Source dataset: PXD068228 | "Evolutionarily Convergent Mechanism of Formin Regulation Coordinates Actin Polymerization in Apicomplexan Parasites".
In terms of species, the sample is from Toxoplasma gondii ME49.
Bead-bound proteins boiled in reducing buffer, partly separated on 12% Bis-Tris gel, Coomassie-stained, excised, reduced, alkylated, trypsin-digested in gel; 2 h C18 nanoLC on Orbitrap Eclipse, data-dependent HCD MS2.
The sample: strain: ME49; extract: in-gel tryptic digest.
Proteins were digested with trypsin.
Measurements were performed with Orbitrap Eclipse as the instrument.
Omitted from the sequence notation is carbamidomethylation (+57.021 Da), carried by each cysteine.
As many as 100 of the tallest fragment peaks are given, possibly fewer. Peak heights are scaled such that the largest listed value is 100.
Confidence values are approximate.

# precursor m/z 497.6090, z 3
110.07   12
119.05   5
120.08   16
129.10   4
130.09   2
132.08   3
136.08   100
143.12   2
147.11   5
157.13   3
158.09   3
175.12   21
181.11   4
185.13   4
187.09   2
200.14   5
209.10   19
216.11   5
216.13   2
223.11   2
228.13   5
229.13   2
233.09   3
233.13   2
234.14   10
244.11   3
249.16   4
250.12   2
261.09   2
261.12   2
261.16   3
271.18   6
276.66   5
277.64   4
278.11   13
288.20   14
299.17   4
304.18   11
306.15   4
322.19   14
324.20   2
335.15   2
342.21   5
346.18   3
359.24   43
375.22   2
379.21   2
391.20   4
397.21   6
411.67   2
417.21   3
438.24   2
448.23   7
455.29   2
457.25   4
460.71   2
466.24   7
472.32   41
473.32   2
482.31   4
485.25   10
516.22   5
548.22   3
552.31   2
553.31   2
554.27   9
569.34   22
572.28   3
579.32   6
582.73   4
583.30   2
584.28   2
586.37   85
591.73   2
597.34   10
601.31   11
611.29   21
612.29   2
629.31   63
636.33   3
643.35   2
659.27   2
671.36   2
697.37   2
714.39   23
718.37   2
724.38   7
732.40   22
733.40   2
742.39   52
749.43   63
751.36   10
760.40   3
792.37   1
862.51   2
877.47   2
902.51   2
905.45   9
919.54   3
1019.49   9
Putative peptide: HALYSGLYNLALR
Match probability: 99%
Other contenders: none
Modified residues: none | Chemical formula: C69H107N19O18 | Backbone bonds with an ion: 11 of 12 | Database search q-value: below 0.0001 | From protein: Peptidase, M28 family protein (TGME49_225850, S8F0T7) | Precursor neutral mass: 1489.805 Da
Labelled peaks:
110.07,imm(H)
136.08,imm(Y)
157.13,internal AL-CO
158.09,y1-NH3
175.12,y1
181.11,a2
185.13,internal AL
200.14,internal NL-CO
209.10,b2
228.13,internal NL
250.12,internal YN-CO
271.18,y2-NH3
277.64,b5-H2O^2
278.11,internal YN
288.20,y2
299.17,internal NLA
304.18,b3-H2O
306.15,b6-H2O^2
322.19,b3
342.21,y3-NH3
359.24,y3
375.22,y6^2
391.20,internal LYN
457.25,a4
472.32,y4
485.25,b4
554.27,b5-H2O
569.34,y5-NH3
572.28,b5
586.37,y5
601.31,a6
611.29,b6-H2O
629.31,b6
714.39,a7
724.38,b7-H2O
732.40,y6-NH3
742.39,b7
749.43,y6
862.51,y7
902.51,y8-NH3
905.45,b8
919.54,y8
1019.49,b9